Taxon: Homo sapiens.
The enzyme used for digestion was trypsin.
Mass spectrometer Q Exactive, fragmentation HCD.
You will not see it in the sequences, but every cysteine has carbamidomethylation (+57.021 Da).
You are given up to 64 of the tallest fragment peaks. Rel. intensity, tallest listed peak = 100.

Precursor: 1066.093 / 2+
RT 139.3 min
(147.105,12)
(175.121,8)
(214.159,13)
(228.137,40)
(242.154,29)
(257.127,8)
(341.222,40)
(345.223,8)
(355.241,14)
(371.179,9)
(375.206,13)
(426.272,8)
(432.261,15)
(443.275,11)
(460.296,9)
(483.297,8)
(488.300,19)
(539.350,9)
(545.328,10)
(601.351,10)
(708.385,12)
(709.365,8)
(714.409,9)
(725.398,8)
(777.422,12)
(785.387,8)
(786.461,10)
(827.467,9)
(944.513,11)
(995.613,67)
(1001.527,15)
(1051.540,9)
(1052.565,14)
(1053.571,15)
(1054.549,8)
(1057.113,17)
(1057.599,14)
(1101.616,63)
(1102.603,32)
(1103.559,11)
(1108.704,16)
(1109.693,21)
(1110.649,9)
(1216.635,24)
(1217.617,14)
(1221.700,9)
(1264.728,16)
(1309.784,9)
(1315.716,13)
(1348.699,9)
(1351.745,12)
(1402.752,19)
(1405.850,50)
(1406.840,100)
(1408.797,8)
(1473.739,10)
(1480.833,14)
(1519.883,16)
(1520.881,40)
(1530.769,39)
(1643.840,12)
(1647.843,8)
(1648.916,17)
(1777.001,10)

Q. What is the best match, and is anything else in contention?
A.
  LNLFIGASVDPAGVTMIDAVK 99%

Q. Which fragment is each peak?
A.
b2+	228.137
b3+	341.222
internal-NLF	375.206
a4+	460.296
b4+	488.300
y5+	545.328
y7+	777.422
y11+	1101.616
y12+	1216.635
y13+	1315.716
y14+	1402.752
y15+	1473.739
y16+	1530.769
y17+	1643.840
Further peaks fit a co-eluting peptide: QIIQQNPSLLPALLQQIGR/2 at m/z 1065.64, with y1+ 175.121, b2+ 242.154, b4+ 483.297, y5+ 601.351, b6+ 725.398, y9+ 995.613